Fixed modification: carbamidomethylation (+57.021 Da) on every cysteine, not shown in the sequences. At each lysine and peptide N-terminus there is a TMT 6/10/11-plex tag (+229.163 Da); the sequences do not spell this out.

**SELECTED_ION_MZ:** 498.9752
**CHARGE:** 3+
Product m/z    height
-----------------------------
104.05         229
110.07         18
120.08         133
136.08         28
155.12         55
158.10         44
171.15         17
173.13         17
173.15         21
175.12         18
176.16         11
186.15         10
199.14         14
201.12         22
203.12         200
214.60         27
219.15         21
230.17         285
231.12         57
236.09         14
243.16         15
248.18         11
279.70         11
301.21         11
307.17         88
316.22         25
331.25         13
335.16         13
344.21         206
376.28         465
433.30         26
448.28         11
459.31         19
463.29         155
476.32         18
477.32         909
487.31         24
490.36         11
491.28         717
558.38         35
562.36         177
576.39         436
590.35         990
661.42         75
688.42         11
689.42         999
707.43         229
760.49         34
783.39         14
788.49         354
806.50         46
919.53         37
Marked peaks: 376.28 -> y(1), 477.32 -> y(2), 576.39 -> y(3), 707.43 -> y(4), 806.50 -> y(5), 344.21 -> b(1), 491.28 -> b(2), 590.35 -> b(3), 689.42 -> b(4), 788.49 -> b(5), 919.53 -> b(6), 459.31 -> y(2)-H2O, 558.38 -> y(3)-H2O, 279.70 -> y(3)-H2O++, 316.22 -> a(1), 463.29 -> a(2), 562.36 -> a(3), 661.42 -> a(4), 760.49 -> a(5), 171.15 -> int. VV-CO, 173.13 -> int. VT-CO, 199.14 -> int. VV, 201.12 -> int. VT, 203.12 -> int. VM-CO, 231.12 -> int. VM, 104.05 -> M immonium, 120.08 -> F immonium, 230.17 -> whole tag
Best candidate: NFVVVMVTK
Posterior probability: 0.99
Modifications: only the fixed ones
Elemental formula: C64[13C]8H121N13[15N]2O16S
Mass error: -0.5 ppm
Bond coverage: 8 of 8
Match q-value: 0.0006
Observed mass: 1493.904 Da

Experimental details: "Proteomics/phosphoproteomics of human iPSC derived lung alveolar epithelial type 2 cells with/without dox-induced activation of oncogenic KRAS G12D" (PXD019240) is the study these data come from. Organism(s): Homo sapiens. Sample details: strain: iPSC line with NKX2-1 GFP and SFTPC tdTomato reporters; material: iPSC-derived alveolar epithelial type 2 cells; genotype: doxycycline-inducible KRAS G12D in AAVS1; extract: whole proteome; tmt mix: doxycycline vs vehicle. Enzyme used for proteolysis: trypsin. Instrument of acquisition: Q Exactive HF-X. Processing: isotope clusters collapsed and converted to charge 1; other peaks left as measured.